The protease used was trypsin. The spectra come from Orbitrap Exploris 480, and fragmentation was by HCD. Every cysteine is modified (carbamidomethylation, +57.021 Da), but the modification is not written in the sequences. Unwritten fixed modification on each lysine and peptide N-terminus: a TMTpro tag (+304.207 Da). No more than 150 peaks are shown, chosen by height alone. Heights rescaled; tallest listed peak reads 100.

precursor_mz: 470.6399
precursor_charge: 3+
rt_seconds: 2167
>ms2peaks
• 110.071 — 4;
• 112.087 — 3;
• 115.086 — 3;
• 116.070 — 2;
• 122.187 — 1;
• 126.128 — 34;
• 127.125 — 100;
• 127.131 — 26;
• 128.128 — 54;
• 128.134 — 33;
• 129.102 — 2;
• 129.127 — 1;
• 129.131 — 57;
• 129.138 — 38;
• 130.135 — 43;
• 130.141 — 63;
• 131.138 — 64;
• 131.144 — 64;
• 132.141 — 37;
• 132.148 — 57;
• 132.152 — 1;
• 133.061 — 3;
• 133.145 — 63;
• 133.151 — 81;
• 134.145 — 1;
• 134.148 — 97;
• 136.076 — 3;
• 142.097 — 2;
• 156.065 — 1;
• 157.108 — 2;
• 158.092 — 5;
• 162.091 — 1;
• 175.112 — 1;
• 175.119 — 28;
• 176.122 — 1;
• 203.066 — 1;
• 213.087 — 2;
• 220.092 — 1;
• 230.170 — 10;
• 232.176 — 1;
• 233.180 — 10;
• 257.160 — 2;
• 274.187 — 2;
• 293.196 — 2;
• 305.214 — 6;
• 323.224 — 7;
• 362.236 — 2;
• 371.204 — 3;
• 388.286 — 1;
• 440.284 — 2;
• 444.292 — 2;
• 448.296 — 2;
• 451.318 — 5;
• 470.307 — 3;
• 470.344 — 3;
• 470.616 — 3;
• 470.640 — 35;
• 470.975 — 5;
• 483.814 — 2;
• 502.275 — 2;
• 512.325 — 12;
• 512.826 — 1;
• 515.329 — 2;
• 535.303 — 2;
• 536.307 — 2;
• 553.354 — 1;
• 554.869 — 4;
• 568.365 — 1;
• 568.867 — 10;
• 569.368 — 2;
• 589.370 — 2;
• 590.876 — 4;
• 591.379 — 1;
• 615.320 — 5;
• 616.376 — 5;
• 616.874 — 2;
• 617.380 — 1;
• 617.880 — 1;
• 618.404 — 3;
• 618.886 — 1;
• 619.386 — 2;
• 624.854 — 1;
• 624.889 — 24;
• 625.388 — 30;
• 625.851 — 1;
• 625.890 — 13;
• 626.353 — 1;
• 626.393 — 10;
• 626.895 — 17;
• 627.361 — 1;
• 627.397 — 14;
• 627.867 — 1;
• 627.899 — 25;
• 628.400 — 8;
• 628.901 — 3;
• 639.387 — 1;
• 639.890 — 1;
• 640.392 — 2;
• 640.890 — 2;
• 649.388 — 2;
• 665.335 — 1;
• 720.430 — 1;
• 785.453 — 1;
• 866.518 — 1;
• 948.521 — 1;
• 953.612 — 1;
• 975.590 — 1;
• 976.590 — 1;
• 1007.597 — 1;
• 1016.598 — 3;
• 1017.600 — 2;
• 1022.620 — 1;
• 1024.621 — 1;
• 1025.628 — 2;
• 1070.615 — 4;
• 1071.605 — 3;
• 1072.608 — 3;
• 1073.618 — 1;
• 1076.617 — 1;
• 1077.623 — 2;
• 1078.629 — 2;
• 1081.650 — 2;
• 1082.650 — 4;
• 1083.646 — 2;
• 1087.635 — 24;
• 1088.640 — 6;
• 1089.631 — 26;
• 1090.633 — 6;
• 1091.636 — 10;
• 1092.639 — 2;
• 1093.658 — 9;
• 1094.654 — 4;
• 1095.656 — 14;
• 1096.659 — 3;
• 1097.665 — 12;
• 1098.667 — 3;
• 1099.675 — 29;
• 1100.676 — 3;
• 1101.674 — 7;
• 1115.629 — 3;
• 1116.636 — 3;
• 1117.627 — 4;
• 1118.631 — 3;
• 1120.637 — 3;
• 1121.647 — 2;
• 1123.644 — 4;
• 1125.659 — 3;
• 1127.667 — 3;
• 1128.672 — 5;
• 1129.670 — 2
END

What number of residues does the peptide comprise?
Its length is 8 residues.

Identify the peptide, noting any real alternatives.
1) GKTAGLVR - 99%

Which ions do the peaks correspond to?
175.119,y1
274.187,y2
444.292,y4
515.329,y5
616.376,y6
362.236,b1
448.296,b3^2+
483.814,b4^2+
512.325,b5^2+
568.867,b6^2+
618.404,b7^2+
157.108,y1-18
158.092,y1-17
257.160,y2-17
470.640,precursor^3+
112.087,imm(R-17)
305.214,intact tag
126.128,reporter ion
127.125,reporter ion
127.131,reporter ion
128.128,reporter ion
128.134,reporter ion
129.127,reporter ion
129.131,reporter ion
129.138,reporter ion
130.135,reporter ion
130.141,reporter ion
131.138,reporter ion
131.144,reporter ion
132.141,reporter ion
132.148,reporter ion
132.152,reporter ion
133.145,reporter ion
133.151,reporter ion
134.145,reporter ion
134.148,reporter ion
176.122,y1 M+1
470.975,precursor^3+ M+1
512.826,b5^2+ M+1
569.368,b6^2+ M+1
617.380,y6 M+1

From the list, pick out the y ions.
y1, y2, y4, y5 and y6.

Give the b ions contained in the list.
b1, b3, b4, b5, b6 and b7.